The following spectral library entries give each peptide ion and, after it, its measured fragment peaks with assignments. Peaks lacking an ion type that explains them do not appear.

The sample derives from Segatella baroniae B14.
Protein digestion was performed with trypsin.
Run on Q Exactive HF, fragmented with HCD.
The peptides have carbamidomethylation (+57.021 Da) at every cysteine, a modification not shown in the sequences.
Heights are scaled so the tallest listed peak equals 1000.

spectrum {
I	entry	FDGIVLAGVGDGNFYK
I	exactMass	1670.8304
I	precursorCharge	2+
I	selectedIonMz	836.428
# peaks
1027.48 / 1000 y10
956.45 / 980 y9
1140.57 / 789 y11
405.21 / 635 a4
800.36 / 610 y7
1239.64 / 567 y12
628.31 / 480 y5
120.08 / 441 immonium F
320.12 / 402 b3
286.14 / 378 int(DGI)
385.21 / 272 int(DGIV)
504.29 / 253 a5
136.08 / 209 immonium Y
433.21 / 207 b4
743.34 / 181 y6
899.43 / 169 y8
147.11 / 151 y1
532.28 / 149 b5
129.10 / 147 y1-H2O
310.18 / 110 y2
457.25 / 105 y3
263.10 / 99 b2
213.16 / 91 int(IV)
143.12 / 89 int(GI-CO)
130.09 / 86 y1-NH3
185.16 / 77 int(IV-CO)
270.18 / 66 int(GIV)
171.11 / 61 int(GI)
571.29 / 59 y4
}
Confidence: good

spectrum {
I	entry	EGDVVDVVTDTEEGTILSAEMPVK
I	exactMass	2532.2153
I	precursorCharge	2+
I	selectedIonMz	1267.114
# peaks
1720.83 / 1000 y16
1819.91 / 723 y17
615.26 / 442 b6
714.33 / 437 b7
1619.78 / 353 y15
597.25 / 345 b6-H2O
1504.76 / 330 y14
2034.00 / 324 y19
761.39 / 322 y7
1145.62 / 315 y11
401.17 / 287 b4
874.47 / 286 y8
343.23 / 279 y3
1274.67 / 251 y12
302.10 / 226 b3
383.16 / 219 b4-H2O
474.27 / 216 y4
1403.71 / 209 y13
482.22 / 208 b5-H2O
500.24 / 186 b5
373.17 / 184 a4
696.32 / 165 b7-H2O
674.35 / 163 y6
314.17 / 161 int(DVV)
1918.97 / 151 y18
813.40 / 140 b8
284.09 / 120 b3-H2O
987.56 / 117 y9
1702.83 / 113 y16-H2O
686.34 / 102 a7
472.24 / 99 a5
603.32 / 91 y5
413.24 / 82 int(VVDV)
1801.89 / 78 y17-H2O
1088.60 / 74 y10
2133.08 / 72 y20
371.19 / 64 int(GDVV)
272.12 / 63 int(GDV)
187.11 / 62 int(DV-CO)
215.10 / 61 int(DV)
795.39 / 61 b8-H2O
587.27 / 53 a6
914.44 / 45 b9
}
Confidence: firm

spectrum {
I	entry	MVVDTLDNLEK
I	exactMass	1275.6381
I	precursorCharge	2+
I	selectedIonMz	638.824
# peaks
203.12 / 1000 a2
231.12 / 458 b2
947.47 / 406 y8
1046.54 / 306 y9
104.05 / 149 immonium M
832.44 / 135 y7
503.28 / 112 y4
731.39 / 101 y6
618.31 / 90 y5
129.10 / 58 y1-H2O
147.11 / 51 y1
171.15 / 42 int(VV-CO)
930.45 / 39 y8-NH3
1028.52 / 31 y9-H2O
276.16 / 31 y2
389.24 / 29 y3
523.77 / 28 y9²⁺
130.09 / 26 y1-NH3
343.16 / 26 int(LDN)
258.14 / 25 y2-H2O
929.45 / 22 y8-H2O
330.19 / 22 b3
445.19 / 21 int(DTLD)
228.13 / 21 int(NL)
1145.60 / 20 y10
217.08 / 19 int(DT)
298.14 / 17 int(VDT-H2O)
215.10 / 17 int(VD)
199.14 / 16 int(VV)
316.15 / 16 int(VDT)
486.26 / 15 y4-NH3
}
Confidence: firm